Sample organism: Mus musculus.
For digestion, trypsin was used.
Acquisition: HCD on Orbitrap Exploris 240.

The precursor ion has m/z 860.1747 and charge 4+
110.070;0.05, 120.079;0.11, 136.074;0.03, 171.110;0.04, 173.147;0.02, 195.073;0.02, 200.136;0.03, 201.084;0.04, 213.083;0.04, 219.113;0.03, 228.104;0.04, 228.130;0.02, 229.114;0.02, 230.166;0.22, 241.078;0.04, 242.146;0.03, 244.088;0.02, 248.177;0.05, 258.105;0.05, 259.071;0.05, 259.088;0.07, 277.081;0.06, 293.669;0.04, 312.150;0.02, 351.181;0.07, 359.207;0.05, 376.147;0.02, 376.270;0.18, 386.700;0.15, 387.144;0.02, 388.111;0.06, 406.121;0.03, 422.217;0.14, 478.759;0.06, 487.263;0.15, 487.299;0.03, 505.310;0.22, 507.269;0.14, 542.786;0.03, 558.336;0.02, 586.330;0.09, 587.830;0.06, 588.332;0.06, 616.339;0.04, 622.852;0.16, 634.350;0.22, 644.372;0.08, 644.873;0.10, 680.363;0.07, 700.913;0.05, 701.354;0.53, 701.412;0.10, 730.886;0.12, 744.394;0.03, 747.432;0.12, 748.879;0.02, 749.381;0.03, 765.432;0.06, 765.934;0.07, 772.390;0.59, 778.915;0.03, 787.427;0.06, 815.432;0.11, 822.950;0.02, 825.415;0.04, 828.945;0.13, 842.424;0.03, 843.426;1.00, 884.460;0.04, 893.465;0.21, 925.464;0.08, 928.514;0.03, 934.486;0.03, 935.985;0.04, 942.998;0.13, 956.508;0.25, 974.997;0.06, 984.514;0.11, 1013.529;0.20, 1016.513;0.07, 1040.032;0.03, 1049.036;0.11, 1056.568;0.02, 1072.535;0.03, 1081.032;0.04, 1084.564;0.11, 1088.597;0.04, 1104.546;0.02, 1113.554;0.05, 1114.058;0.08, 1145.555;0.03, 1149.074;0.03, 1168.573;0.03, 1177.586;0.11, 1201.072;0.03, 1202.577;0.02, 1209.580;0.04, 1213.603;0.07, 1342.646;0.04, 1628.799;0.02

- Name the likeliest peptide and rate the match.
  (+229.16)-EQVDAALGAEEM(+15.99)VEM(+15.99)LTDRNLNLEEK(+229.16), 0.99

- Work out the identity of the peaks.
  {"b6": 843.43, "b5": 772.39, "b4": 701.35, "b7": 956.51, "y3": 634.35, "y2": 505.31, "intact tag": 230.17, "y13-CH4SO^2+": 893.47, "b8": 1013.53, "y1": 376.27, "y8^2+": 622.85, "b2": 487.26, "y14-CH4SO^2+": 943.00, "y4": 747.43, "y10^2+": 730.89, "b9": 1084.56, "a6": 815.43, "b3": 586.33, "y13^2+": 925.46, "b10": 1213.60, "int(EE)": 259.09, "y9^2+": 680.36, "y11^2+": 787.43, "int(EM(+15.99))": 277.08, "int(EEM(+15.99)-H2O)": 388.11, "y14^2+": 975.00, "int(EM(+15.99)-H2O)": 259.07, "int(DAA)": 258.11, "b1": 359.21, "int(LG)": 171.11, "y3-H2O": 616.34, "b6-H2O": 825.42, "y7": 1088.60, "int(AE)": 201.08, "b11": 1342.65, "int(EE-H2O)": 241.08, "int(QV-CO)": 200.14, "int(EEM(+15.99))": 406.12, "y2-H2O": 487.30, "a5": 744.39, "int(ALG)": 242.15, "a7": 928.51, "y11-NH3^2+": 778.92, "int(EM(+15.99)V)": 376.15, "int(QV)": 228.13, "a3": 558.34, "int(VE)": 229.11, "a9": 1056.57, "int(GAEE)": 387.14}

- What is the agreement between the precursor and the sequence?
  The mass error is -11.9 ppm, as the calculated m/z is 860.1850.